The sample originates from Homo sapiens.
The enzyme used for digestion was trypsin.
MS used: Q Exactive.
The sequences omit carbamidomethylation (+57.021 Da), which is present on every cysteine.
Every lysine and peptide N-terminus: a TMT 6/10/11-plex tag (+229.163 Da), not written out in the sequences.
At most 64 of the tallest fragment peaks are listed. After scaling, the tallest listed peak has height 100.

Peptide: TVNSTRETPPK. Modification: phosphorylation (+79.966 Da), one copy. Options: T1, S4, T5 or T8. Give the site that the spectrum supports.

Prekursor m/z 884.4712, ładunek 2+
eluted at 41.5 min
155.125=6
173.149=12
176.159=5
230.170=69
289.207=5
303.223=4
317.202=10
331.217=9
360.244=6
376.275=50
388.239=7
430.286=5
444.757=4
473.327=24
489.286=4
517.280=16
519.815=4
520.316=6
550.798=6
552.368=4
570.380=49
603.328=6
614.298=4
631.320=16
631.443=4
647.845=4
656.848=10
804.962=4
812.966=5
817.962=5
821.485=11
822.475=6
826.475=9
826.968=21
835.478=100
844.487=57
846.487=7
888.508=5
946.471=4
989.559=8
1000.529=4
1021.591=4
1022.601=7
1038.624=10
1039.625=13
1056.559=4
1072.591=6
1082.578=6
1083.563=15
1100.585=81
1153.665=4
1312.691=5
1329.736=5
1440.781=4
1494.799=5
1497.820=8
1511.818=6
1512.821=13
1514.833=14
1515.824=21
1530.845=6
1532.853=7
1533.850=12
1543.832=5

The site that agrees with b6^2 at 444.757 and b6 at 888.508 is T8 and not T5. Fits T8, not S4: b6^2 at 444.757 and b6 at 888.508. The fragment evidence, b1 at 331.217, b2 at 430.286 and b6 at 888.508, agrees with T8 but not with T1. The modified site is T8, giving TVNSTRET[+79.9663]PPK.

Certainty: 99%
Peak labels: [(376.275, "y1"), (473.327, "y2"), (570.380, "y3"), (331.217, "b1"), (430.286, "b2"), (888.508, "b6"), (444.757, "b6^2"), (552.368, "y3-H2O"), (1000.529, "b7-NH3"), (1100.585, "b8-H3PO4"), (550.798, "b8-H3PO4^2"), (647.845, "b10-H3PO4^2"), (303.223, "a1"), (835.478, "prec-H3PO4^2"), (230.170, "cleaved tag")]